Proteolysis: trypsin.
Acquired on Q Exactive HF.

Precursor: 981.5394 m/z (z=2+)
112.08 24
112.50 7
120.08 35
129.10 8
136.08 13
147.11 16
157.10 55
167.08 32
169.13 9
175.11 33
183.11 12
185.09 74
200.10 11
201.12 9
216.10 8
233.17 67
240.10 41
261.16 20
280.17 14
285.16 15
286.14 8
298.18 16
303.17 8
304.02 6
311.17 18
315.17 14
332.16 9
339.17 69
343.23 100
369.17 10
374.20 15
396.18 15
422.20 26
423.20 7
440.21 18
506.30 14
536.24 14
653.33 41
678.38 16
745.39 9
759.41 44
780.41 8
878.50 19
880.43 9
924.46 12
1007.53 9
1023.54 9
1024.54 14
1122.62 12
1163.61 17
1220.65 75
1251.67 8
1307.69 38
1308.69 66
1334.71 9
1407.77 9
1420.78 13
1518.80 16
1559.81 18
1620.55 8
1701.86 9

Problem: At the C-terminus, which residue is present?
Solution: Lysine, K.

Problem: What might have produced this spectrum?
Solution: IFPSPSLGGVESLATYPVK, 98%

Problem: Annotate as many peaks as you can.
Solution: y1 (147.11) | y3 (343.23) | y4 (506.30) | y6 (678.38) | y8 (878.50) | y9 (1007.53) | y11 (1163.61) | y12 (1220.65) | y14 (1420.78) | y15++ (759.41) | b2 (261.16) | y1-H2O (129.10) | a2 (233.17) | int. PSL-H2O (280.17) | int. PSL (298.18) | int. SLGG (315.17) | int. FPS (332.16) | int. PSPS (369.17) | imm(F) (120.08) | imm(Y) (136.08)

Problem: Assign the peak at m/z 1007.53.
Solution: Peak at m/z 1007.53, assigned y9: the last 9 residues (ESLATYPVK), charge 1+.

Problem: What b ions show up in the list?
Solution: b2.

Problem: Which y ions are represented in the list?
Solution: y1, y3, y4, y6, y8, y9, y11, y12, y14 and y15.

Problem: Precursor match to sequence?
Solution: Calc. m/z 981.5328, error +6.8 ppm.